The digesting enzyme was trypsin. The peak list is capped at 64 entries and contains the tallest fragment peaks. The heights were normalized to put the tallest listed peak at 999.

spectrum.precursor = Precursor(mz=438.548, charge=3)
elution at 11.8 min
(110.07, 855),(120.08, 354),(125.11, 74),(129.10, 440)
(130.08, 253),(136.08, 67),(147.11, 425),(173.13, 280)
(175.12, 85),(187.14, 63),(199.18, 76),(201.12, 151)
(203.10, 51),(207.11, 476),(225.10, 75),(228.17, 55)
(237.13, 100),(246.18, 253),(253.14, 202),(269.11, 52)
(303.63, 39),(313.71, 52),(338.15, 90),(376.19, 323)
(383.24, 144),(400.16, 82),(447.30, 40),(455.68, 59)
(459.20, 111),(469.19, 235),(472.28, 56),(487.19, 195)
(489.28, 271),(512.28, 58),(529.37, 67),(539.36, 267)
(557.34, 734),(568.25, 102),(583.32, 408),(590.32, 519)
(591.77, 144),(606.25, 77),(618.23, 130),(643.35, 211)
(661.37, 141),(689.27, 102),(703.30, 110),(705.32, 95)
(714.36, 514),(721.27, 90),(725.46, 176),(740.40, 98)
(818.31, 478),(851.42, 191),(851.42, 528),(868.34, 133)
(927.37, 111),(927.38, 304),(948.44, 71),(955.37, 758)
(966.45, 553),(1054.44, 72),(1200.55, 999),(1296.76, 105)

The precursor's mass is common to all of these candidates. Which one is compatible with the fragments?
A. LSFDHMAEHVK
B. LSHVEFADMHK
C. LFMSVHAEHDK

Choose A, LSFDHMAEHVK. b and y ions with a match: 10 for A, 3 for B and 2 for C.

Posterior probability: 0.99
Identified fragments: 110.07 is immonium H; 120.08 is immonium F; 147.11 is y1; 173.13 is a2; 201.12 is b2; 228.17 is y2-H2O; 246.18 is y2; 338.15 is int(AEH); 383.24 is y3; 400.16 is int(FDH); 487.19 is int(SFDH); 512.28 is y4; 583.32 is y5; 591.77 is y10-H2O++; 714.36 is y6; 851.42 is y7; 948.44 is y8-H2O; 966.45 is y8; 1200.55 is y10